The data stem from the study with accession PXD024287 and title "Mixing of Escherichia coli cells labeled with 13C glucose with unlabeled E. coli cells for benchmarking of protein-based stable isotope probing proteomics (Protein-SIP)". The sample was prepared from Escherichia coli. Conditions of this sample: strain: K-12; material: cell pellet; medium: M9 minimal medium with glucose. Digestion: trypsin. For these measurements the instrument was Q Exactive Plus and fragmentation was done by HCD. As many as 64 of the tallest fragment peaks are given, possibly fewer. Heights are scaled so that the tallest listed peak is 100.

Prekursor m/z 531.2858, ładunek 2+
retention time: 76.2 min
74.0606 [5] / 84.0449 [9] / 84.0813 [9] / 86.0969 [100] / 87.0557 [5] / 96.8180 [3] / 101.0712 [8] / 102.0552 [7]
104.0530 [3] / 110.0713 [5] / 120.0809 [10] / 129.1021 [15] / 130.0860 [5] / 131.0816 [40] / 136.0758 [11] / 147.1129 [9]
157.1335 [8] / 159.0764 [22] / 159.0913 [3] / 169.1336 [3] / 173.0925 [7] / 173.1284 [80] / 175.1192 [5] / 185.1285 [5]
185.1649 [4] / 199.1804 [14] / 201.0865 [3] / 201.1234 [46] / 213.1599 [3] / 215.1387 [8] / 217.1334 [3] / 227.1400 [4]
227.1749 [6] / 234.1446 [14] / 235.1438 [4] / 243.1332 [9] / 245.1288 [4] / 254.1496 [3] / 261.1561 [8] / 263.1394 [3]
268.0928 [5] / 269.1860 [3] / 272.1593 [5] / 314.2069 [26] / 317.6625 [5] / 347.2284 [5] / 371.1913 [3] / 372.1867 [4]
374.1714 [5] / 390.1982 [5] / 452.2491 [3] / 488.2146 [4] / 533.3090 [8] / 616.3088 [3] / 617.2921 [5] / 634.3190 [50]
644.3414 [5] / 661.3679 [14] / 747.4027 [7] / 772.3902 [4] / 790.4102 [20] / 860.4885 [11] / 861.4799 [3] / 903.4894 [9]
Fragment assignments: 84.0449 Imm-E-H2O; 84.0813 Imm-K-NH3; 86.0969 Imm-L/I; 101.0712 Imm-Q; 102.0552 Imm-E; 129.1021 y1-H2O; 130.0860 y1-NH3; 131.0816 a2; 147.1129 y1; 159.0764 b2; 159.0913 Imm-W; 234.1446 y2; 254.1496 b3-H2O; 272.1593 b3; 347.2284 y3; 371.1913 internal LEQ; 452.2491 y7^2; 533.3090 y4; 644.3414 y5-NH3; 661.3679 y5; 772.3902 y6-H2O; 790.4102 y6; 903.4894 y7
Suggested sequence: SALEQWLSK, 0.99
Calculated monoisotopic mass: 1060.5553 Da; Mass error: +1.6 ppm; Backbone bonds with an ion: 7 of 8; Protein: Regulatory ATPase RavA (ravA, Q8XAX4); Precursor neutral mass: 1060.557 Da